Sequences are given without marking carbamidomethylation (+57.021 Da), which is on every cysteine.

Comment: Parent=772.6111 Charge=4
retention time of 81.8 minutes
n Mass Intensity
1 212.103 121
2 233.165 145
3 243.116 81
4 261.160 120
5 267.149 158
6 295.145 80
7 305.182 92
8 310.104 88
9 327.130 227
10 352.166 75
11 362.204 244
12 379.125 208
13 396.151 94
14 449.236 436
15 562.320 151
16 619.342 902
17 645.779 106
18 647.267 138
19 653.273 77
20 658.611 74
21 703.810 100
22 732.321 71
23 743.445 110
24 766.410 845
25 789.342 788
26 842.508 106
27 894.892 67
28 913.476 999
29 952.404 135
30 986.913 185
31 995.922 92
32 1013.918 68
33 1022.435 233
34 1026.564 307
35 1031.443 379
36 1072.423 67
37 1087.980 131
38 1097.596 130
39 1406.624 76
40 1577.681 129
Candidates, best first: {"GVMPMHCSANHALGNPNDSAIFFGLSGTGK": 0.99}
Calculated mass: 3086.4161 Da
Precursor error: -0.3 ppm
Backbone bonds with an ion: 15 of 29
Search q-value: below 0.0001
Precursor neutral mass: 3086.415 Da
Assignments: 212.103 int. NP, 233.165 int. IF-CO, 261.160 int. IF, 267.149 int. FF-CO, 295.145 int. FF, 305.182 y3, 327.130 int. PND, 352.166 int. FFG, 362.204 y4, 449.236 y5, 562.320 y6, 619.342 y7, 647.267 b12^2+, 703.810 b13^2+, 732.321 b14^2+, 766.410 y8, 789.342 b15^2+, 894.892 b17^2+, 913.476 y9, 952.404 b18^2+, 986.913 b19-H2O^2+, 995.922 b19^2+, 1022.435 b20-H2O^2+, 1026.564 y10, 1031.443 b20^2+, 1087.980 b21^2+, 1097.596 y11, 1406.624 b13, 1577.681 b15

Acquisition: This one is from Paracoccus denitrificans PD1222. Experimental condition: strain: PD1222; material: cells; time: mid-exponential phase; extract: SDS lysate, tryptic peptides (SP3). Digestion of the proteins employed trypsin. For these measurements the instrument was Q Exactive.